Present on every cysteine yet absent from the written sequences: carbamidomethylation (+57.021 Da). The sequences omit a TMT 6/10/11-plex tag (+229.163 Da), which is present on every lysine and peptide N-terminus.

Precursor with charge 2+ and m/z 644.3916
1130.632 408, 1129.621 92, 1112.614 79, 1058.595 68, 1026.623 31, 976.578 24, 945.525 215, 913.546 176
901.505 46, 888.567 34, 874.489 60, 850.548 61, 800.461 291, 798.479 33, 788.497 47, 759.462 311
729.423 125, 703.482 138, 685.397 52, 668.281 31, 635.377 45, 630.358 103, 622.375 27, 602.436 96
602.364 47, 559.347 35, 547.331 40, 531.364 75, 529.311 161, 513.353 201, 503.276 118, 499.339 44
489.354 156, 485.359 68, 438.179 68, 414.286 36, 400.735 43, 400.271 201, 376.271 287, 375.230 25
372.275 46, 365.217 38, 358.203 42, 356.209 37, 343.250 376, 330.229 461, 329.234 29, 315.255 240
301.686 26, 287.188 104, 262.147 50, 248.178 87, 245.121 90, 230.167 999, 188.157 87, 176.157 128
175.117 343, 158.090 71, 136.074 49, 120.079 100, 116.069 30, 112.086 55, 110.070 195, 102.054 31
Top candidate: IADTVALISR
Chance of being right: 99%
Lower-ranked matches: none found
Elemental formula: C54[13C]4H103N14[15N]O17
Monoisotopic mass: 1286.7761 Da
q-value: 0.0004
Organism: Nematostella vectensis
Order not fixed by the main ion series: none
Peak labels:
| m/z | ion |
|---|---|
| 112.09 | immonium R-17 |
| 158.09 | y1-17 |
| 175.12 | y1 |
| 230.17 | cleaved tag |
| 245.12 | y2-17 |
| 262.15 | y2 |
| 315.26 | a1 |
| 343.25 | b1 |
| 358.20 | y3-17 |
| 375.23 | y3 |
| 414.29 | b2 |
| 529.31 | b3 |
| 559.35 | y5 |
| 602.36 | a4 |
| 630.36 | b4 |
| 635.38 | precursor-18(2+) |
| 729.42 | b5 |
| 759.46 | y7 |
| 800.46 | b6 |
| 874.49 | y8 |
| 913.55 | b7 |
| 945.53 | y9 |
| 1026.62 | b8 |

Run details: The sample derives from Nematostella vectensis. Sample details: material: decellularized mesoglea (extracellular matrix). Enzymatic digestion was performed using trypsin. Recorded on Q Exactive.